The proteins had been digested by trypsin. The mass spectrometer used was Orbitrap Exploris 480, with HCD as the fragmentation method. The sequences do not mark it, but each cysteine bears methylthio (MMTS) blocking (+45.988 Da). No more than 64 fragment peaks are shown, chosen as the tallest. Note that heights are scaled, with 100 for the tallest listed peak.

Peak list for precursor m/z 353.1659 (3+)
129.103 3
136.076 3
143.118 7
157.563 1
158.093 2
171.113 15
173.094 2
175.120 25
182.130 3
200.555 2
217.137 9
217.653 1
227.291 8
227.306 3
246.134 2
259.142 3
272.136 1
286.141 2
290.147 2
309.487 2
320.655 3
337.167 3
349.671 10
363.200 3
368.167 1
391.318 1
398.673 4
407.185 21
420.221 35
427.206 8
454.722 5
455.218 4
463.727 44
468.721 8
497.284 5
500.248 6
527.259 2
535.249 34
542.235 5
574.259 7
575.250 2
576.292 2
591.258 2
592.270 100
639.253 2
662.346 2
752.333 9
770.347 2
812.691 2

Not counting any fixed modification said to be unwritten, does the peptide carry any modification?
No modification to report.

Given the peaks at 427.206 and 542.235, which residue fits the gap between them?
A residue mass of 115.027, that of aspartate (D), matches the observed gap of 115.029.

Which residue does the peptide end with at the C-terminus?
R, that is, arginine.

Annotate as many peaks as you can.
175.120 [y1], 290.147 [y2], 427.206 [y3], 542.235 [y4], 349.671 [y5^2], 407.185 [y6^2], 463.727 [y7^2], 309.487 [y7^3], 158.093 [y1-NH3], 272.136 [y2-H2O], 398.673 [y6-NH3^2], 454.722 [y7-H2O^2], 455.218 [y7-NH3^2], 217.137 [a2], 500.248 [int. LDRD]

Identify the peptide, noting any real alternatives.
MLDRDHDR (very strong)